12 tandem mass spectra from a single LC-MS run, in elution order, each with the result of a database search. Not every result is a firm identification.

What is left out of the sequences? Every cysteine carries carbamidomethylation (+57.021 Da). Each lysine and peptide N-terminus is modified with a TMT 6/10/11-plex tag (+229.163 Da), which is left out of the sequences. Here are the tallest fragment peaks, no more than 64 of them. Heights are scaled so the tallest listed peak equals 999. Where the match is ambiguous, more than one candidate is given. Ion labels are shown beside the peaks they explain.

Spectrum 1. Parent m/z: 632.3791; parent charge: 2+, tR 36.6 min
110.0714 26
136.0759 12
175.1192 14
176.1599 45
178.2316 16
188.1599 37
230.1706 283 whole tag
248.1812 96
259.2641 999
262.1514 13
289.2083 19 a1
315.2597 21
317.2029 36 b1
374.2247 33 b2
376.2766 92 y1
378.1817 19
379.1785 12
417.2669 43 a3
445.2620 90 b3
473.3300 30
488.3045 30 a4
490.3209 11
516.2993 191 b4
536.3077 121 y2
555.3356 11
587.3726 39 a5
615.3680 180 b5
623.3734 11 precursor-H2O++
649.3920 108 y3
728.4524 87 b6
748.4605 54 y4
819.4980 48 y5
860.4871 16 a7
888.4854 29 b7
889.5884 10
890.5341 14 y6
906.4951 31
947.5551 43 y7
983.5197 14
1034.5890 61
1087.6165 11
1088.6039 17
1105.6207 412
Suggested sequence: SGAAVICK
Confidence: 99%
Elemental formula: C49[13C]8H100N12[15N]2O15S; Share of listed intensity explained: 45%; Bond coverage: 7 of 7; Peptide ends: one end was not made by the enzyme; Residues whose order the peaks leave open: none

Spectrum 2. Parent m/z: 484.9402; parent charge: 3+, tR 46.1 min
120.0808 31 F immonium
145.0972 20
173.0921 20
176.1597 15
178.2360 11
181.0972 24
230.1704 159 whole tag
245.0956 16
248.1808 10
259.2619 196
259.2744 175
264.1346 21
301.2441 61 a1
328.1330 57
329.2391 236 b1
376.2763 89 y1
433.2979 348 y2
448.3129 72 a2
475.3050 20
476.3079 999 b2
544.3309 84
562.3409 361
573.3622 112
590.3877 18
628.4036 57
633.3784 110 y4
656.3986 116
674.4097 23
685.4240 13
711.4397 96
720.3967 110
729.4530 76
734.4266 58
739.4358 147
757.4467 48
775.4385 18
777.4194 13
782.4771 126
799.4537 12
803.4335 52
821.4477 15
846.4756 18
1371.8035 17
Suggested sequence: VFDVEEAGK with an M+1 precursor
Confidence: 80%
Not ruled out: VFDVEAEGK with an M+1 precursor (confidence 5%)

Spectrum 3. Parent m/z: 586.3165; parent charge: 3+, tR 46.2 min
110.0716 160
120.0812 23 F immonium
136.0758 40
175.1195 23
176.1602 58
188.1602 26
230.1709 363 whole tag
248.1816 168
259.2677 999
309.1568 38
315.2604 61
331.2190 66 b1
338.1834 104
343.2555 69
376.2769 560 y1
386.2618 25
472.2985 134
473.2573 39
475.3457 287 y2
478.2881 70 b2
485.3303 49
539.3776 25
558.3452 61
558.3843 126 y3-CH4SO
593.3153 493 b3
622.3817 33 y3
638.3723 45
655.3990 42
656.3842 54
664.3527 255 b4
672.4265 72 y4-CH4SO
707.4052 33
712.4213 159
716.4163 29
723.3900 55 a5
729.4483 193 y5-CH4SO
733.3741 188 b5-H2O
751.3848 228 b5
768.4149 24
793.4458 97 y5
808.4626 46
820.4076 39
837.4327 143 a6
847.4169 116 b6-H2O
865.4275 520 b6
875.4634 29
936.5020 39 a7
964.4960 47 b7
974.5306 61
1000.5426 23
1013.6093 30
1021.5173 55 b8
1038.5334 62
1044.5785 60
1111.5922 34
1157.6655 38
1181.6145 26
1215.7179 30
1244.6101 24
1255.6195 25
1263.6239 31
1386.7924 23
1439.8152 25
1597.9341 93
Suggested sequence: TFDASNVGNM[Oxidation]VK
Confidence: 99%
Elemental formula: C70[13C]8H127N17[15N]2O24S; Share of listed intensity explained: 56%; Bond coverage: 11 of 11; Peptide ends: one end was not made by the enzyme; Residues whose order the peaks leave open: none

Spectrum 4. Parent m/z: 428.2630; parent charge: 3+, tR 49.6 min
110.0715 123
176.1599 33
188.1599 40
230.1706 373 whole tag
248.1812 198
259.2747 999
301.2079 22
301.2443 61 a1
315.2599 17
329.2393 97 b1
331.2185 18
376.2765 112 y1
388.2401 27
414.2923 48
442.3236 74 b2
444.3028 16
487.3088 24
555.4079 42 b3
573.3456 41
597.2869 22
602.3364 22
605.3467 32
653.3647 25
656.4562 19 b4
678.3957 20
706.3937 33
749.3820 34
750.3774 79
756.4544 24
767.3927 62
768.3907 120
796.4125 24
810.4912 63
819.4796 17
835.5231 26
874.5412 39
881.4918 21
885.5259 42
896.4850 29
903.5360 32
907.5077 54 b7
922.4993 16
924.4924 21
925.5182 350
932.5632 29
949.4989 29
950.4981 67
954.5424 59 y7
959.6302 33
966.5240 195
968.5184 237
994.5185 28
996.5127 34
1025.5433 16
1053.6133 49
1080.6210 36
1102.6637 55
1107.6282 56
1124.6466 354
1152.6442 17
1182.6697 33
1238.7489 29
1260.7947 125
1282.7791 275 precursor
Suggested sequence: VLLTGGDK + a sodium ion in place of a proton (+21.982 Da) (site open)
Confidence: 40%
Not ruled out: anything else (confidence 60%)

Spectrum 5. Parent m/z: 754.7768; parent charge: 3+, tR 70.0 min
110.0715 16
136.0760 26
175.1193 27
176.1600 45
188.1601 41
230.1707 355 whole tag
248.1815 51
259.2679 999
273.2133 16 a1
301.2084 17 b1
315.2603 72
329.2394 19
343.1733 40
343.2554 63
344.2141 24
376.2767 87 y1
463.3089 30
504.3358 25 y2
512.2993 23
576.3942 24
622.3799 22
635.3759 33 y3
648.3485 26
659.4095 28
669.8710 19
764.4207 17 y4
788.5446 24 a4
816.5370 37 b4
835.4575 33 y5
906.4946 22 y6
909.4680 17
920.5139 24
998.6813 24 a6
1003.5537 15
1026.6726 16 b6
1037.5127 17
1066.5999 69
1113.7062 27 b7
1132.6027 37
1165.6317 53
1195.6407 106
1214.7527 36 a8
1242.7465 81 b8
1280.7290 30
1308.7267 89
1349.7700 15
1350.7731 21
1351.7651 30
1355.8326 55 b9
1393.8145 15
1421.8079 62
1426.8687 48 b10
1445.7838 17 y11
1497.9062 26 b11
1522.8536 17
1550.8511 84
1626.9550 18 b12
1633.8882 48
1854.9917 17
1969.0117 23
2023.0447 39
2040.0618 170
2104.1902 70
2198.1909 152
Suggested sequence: ATGKPLSELAAEMQK with an M+1 precursor
Confidence: 99%
Elemental formula: C91[13C]12H176N21[15N]3O29S; Share of listed intensity explained: 27%; Bond coverage: 11 of 14; Residues whose order the peaks leave open: T2-K4, P5-L6

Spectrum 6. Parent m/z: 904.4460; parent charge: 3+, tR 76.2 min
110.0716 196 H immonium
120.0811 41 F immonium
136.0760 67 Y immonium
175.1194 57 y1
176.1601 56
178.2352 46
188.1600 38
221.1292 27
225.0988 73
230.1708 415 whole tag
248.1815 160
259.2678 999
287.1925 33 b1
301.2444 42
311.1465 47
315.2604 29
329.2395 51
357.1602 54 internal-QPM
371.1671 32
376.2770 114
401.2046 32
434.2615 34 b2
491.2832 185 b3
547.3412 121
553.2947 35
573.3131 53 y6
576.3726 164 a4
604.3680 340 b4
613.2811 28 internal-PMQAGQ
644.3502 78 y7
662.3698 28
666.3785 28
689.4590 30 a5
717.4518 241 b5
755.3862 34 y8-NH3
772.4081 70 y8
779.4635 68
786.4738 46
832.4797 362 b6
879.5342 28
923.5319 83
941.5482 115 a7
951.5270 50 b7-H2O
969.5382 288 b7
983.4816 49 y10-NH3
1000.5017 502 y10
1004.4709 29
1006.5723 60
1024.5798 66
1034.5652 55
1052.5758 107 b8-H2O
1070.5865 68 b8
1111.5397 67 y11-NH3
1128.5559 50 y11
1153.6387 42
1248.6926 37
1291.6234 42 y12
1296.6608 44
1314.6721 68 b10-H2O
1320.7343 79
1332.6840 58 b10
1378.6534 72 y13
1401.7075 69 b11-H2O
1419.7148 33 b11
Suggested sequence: GFGILN[Deamidated]HTFDSYQPMQAGQVGGR with an M+1 precursor
Confidence: 90%
Elemental formula: C117[13C]4H181N32[15N]O36S; Share of listed intensity explained: 61%; Bond coverage: 16 of 22; Residues whose order the peaks leave open: F9-D10, P14-M15, G18-G22

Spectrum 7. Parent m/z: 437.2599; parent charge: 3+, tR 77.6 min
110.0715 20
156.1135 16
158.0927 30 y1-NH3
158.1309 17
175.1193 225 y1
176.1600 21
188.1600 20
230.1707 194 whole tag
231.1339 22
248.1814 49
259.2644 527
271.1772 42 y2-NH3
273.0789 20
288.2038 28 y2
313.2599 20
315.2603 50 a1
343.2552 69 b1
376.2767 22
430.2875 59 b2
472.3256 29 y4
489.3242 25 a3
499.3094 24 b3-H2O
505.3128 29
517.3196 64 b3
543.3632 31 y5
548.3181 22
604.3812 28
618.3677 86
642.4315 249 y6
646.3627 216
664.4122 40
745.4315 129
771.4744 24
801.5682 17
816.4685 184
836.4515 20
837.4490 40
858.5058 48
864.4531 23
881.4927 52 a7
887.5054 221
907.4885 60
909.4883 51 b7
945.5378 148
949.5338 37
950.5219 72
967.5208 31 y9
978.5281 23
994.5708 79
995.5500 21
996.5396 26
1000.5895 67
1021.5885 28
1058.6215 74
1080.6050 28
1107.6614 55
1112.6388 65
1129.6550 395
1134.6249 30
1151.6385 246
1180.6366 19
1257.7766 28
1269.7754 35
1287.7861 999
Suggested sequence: LSSEVAAILR plus a sodium ion in place of a proton (+21.982 Da), site not determined
Confidence: 90%

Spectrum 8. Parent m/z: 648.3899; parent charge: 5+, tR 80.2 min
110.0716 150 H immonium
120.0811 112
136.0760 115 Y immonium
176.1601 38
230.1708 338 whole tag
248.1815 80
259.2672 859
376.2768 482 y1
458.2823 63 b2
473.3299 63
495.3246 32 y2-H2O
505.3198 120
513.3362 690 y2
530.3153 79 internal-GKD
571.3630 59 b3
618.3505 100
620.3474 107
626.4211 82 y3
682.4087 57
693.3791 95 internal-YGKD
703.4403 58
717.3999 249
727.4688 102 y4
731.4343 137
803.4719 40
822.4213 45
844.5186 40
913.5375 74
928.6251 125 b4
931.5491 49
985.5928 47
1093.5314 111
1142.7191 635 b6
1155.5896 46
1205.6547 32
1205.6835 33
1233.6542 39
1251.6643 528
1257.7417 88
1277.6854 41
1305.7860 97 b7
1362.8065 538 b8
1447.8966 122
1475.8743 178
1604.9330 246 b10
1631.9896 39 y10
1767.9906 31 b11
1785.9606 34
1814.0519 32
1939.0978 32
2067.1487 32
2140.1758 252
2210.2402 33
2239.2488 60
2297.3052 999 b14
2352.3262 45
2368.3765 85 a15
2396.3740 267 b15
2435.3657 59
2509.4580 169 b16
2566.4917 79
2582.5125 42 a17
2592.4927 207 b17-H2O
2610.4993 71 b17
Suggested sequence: EVIKVDYGLEYGKDVLTIHK with an M+2 precursor
Confidence: 99%
Elemental formula: C139[13C]16H251N29[15N]4O40; Share of listed intensity explained: 58%; Bond coverage: 14 of 19; Residues whose order the peaks leave open: E1-V2, V5-D6, L9-E10, G12-D14

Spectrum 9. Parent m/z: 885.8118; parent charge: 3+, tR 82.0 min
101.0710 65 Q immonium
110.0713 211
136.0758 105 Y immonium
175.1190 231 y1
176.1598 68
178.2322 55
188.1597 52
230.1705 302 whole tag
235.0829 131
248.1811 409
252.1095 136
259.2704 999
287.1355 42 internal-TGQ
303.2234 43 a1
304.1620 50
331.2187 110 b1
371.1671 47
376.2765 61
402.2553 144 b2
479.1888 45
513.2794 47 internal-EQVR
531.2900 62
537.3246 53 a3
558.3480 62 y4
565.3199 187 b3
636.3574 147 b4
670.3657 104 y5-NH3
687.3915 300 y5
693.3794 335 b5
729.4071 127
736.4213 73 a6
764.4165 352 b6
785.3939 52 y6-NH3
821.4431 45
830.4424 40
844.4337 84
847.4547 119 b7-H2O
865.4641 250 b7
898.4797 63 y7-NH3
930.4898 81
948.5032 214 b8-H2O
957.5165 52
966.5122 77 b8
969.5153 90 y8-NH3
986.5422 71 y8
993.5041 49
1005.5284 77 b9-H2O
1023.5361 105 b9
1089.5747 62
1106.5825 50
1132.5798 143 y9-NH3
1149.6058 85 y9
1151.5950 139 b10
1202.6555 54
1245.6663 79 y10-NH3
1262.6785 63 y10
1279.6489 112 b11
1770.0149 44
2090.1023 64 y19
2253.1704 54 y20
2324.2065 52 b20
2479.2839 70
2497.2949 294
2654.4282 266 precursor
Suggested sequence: TAYAGATTGQQLLYALDEQVRR with an M+1 precursor
Confidence: 99%
Elemental formula: C113[13C]4H189N32[15N]O37; Share of listed intensity explained: 59%; Bond coverage: 18 of 21; Residues whose order the peaks leave open: A15-D17, Q19-V20

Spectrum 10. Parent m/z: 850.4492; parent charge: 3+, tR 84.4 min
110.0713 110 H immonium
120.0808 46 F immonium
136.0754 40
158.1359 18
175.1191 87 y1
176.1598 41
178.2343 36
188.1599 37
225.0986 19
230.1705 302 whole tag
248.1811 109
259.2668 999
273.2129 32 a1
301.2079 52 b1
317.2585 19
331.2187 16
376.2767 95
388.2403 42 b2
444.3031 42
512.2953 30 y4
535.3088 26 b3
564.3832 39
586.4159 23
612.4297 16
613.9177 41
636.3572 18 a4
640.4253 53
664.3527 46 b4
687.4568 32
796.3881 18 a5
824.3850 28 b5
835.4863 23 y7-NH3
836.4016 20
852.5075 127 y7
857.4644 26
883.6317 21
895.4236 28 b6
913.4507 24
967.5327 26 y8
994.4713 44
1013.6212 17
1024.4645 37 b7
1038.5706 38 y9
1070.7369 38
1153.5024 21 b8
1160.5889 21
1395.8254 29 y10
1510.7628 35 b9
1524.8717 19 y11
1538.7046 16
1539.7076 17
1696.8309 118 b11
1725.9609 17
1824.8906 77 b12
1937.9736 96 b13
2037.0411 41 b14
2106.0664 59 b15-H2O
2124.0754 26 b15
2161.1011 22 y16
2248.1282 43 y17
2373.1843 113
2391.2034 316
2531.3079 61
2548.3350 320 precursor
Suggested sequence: ASFECAEEKADQLVSHLR with an M+1 precursor
Confidence: 99%
Elemental formula: C104[13C]8H180N28[15N]2O35S; Share of listed intensity explained: 45%; Bond coverage: 16 of 17; Residues whose order the peaks leave open: H16-L17

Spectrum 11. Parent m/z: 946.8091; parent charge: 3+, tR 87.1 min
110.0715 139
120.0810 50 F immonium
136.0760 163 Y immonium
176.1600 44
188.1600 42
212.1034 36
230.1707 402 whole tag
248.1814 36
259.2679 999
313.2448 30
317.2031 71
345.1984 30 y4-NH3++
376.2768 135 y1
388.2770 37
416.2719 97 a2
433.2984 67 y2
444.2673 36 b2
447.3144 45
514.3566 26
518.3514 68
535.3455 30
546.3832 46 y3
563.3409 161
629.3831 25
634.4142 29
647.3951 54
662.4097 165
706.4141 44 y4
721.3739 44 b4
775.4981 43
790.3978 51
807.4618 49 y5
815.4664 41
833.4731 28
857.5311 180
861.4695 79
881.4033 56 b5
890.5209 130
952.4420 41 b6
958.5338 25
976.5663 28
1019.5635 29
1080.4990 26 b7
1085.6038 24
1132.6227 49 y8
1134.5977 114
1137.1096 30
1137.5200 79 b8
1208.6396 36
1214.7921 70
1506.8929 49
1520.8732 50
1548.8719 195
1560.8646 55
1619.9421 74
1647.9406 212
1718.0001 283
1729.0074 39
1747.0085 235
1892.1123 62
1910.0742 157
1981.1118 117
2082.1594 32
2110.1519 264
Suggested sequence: VDYNCAQGYFGVTPDLTCLGK with an M+2 precursor
Confidence: 99%
Elemental formula: C120[13C]8H196N28[15N]2O38S2; Share of listed intensity explained: 23%; Bond coverage: 12 of 20; Residues whose order the peaks leave open: V1-D2, Y3-N4, Y9-T13, P14-L16

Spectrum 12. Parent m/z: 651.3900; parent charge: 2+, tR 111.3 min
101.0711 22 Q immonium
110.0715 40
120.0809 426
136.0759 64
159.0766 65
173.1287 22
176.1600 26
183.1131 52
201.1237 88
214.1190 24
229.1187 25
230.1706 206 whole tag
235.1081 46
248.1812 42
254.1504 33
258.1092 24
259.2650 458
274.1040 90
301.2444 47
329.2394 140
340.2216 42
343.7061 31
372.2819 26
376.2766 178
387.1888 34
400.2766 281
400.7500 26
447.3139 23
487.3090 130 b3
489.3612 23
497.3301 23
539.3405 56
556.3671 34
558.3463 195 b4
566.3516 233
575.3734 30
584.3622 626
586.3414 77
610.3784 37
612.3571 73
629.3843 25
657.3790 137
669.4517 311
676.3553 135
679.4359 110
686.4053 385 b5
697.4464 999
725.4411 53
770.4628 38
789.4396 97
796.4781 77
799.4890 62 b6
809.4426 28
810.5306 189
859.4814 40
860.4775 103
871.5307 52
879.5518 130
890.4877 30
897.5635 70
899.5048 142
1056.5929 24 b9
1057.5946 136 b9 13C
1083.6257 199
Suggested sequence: SGLAQLAADLL with an M+1 precursor
Confidence: 55%
Not ruled out: anything else (confidence 45%)

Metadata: The origin of the sample is Bacillus subtilis PY79. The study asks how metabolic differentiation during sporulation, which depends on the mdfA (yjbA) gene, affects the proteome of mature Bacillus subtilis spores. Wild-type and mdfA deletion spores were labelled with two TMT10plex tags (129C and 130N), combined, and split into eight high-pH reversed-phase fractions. Experimental condition: strain: PY79; material: mature spores; extract: high pH reversed-phase peptide fraction; fraction: 5. The proteins had been digested by trypsin. Instrument for these spectra: Orbitrap Fusion.